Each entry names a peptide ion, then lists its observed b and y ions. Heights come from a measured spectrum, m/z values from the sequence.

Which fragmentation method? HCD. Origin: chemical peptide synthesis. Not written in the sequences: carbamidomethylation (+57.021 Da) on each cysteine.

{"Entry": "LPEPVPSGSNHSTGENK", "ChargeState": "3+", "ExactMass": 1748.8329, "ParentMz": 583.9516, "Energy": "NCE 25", "productMz": [147.113,211.144,261.156,340.187,437.239,447.220,515.731,536.308,548.267,558.278,559.247,601.794,607.773,635.299,657.308,705.834,745.350,770.355,772.358,802.371,818.882,978.489,1214.540], "rel": [3,16,9,28,1,1,2,5,4,3,3,3,84,9,7,100,7,20,2,2,12,2,10], "ann": ["y1","b2","y2","b3","b4","y4","y10²⁺","b5","y5","b11²⁺","y11²⁺","b12²⁺","y12²⁺","y6","y13²⁺","y14²⁺","b15²⁺","y15²⁺","y7","b16²⁺","y16²⁺","b10","y12"]}

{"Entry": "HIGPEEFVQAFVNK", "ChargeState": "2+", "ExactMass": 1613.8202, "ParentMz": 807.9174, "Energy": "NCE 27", "productMz": [147.113,251.150,261.156,308.172,360.224,455.227,507.293,519.256,534.267,554.775,578.330,628.309,654.335,663.310,677.843,682.846,706.388,739.388,805.457,810.378,909.446,952.525,1037.505,1081.568,1108.542,1255.611,1307.663,1354.679,1364.684,1468.722,1477.769], "rel": [5,81,26,9,11,3,8,6,3,18,9,5,6,5,1,5,9,13,5,7,9,5,10,6,18,20,15,21,100,5,8], "ann": ["y1","b2","y2","b3","y3","b8²⁺","y4","b9²⁺","b5","b10²⁺","y5","b11²⁺","y11²⁺","b6","b12²⁺","y12²⁺","y6","y13²⁺","y7","b7","b8","y8","b9","y9","b10","b11","y11","b12","y12","b13","y13"]}

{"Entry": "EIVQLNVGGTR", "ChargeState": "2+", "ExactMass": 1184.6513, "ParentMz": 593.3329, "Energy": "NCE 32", "productMz": [175.119,243.134,276.167,302.164,333.188,342.202,358.706,390.210,422.735,470.261,472.270,489.278,583.345,603.321,697.388,716.405,796.456,844.464,943.532,1056.616], "rel": [6,55,2,1,7,8,1,51,3,6,4,24,2,85,1,100,1,82,56,1], "ann": ["y1","b2","y2","y6²⁺","y3","b3","y7²⁺","y4","y8²⁺","b4","y9²⁺","y5","b5","y6","b6","y7","b7","y8","y9","y10"]}

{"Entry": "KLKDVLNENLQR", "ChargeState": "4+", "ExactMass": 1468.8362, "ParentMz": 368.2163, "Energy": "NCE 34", "productMz": [175.119,208.634,242.186,243.158,292.692,303.178,349.234,370.281,406.255,416.262,470.777,485.308,527.798,530.305,584.377,697.461,811.504,940.546], "rel": [83,6,8,1,5,100,11,4,5,36,3,4,2,6,10,6,3,2], "ann": ["y1","y3²⁺","b2","b4²⁺","b5²⁺","y2","b6²⁺","b3","b7²⁺","y3","b8²⁺","b4","b9²⁺","y4","b5","b6","b7","b8"]}

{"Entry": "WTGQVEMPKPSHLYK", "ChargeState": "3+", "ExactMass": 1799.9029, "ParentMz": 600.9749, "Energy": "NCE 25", "productMz": [147.113,288.134,310.176,372.706,485.279,550.800,615.321,664.855,701.325,728.884,744.404,757.395,807.919,827.906,969.552,1100.592], "rel": [10,14,5,2,6,15,12,12,3,8,10,100,53,7,11,4], "ann": ["y1","b2","y2","y6²⁺","y8²⁺","y9²⁺","y10²⁺","y11²⁺","b6","y12²⁺","y6","y13²⁺","y14²⁺","b14²⁺","y8","y9"]}

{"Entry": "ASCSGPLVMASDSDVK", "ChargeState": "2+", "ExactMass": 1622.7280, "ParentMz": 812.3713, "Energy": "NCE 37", "productMz": [147.113,159.076,246.181,319.107,361.208,448.240,463.161,563.267,581.295,650.299,673.297,721.336,772.366,852.377,951.445,1064.529,1161.582,1218.604,1305.635], "rel": [18,16,40,6,11,39,3,13,4,40,3,56,3,100,45,14,41,28,19], "ann": ["y1","b2","y2","b3","y3","y4","b5","y5","y11²⁺","y6","b7","y7","b8","y8","y9","y10","y11","y12","y13"]}

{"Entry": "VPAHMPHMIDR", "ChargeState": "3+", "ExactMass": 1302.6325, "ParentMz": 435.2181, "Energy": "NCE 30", "productMz": [175.119,197.128,290.146,336.168,384.695,403.230,450.215,518.744,534.270,554.263,602.789,671.329,768.382,899.423,1036.482], "rel": [28,7,3,21,10,15,10,28,35,19,18,9,100,26,2], "ann": ["y1","b2","y2","y5²⁺","y6²⁺","y3","y7²⁺","y8²⁺","y4","y9²⁺","y10²⁺","y5","y6","y7","y8"]}

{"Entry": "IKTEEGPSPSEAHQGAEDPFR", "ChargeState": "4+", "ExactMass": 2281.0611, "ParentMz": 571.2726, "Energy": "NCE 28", "productMz": [175.119,210.124,242.186,322.187,329.674,343.234,378.200,419.240,421.716,460.217,472.277,480.888,509.899,528.747,534.267,542.250,561.257,564.265,628.786,658.341,663.310,672.302,682.328,703.324,720.829,723.666,734.347,764.345,791.368,810.387,812.871,841.382,842.425,905.903,919.427,932.421,1056.486,1127.523], "rel": [2,2,7,1,2,1,5,40,5,2,1,38,1,4,5,5,1,6,7,21,8,26,1,1,100,6,2,21,15,1,4,4,14,2,7,1,4,2], "ann": ["y1","y3²⁺","b2","y2","b6²⁺","b3","b7²⁺","y3","b8²⁺","y8²⁺","b4","y13³⁺","y14³⁺","y9²⁺","y4","y15³⁺","y16³⁺","y10²⁺","y11²⁺","b6","y5","y12²⁺","b13²⁺","b20³⁺","y13²⁺","y20³⁺","y6","y14²⁺","y7","b16²⁺","y15²⁺","y16²⁺","b8","y17²⁺","y8","b18²⁺","y9","y10"]}

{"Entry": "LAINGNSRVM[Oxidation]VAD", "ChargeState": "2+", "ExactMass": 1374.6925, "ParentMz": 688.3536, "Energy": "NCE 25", "productMz": [134.045,185.128,205.082,298.213,304.150,412.255,451.186,469.277,536.782,539.751,550.254,586.316,596.293,621.835,631.812,706.355,793.387,826.453,907.430,925.521,964.452,1072.557,1078.495,1191.579,1262.616], "rel": [6,60,19,33,23,15,10,5,80,7,5,73,59,50,13,9,12,13,20,18,51,27,100,25,6], "ann": ["y1","b2","y2","b3","y3","b4","y4","b5","b10²⁺","y10²⁺","y5","b11²⁺","y11²⁺","b12²⁺","y12²⁺","y6","y7","b8","y8","b9","y9","b10","y10","y11","y12"]}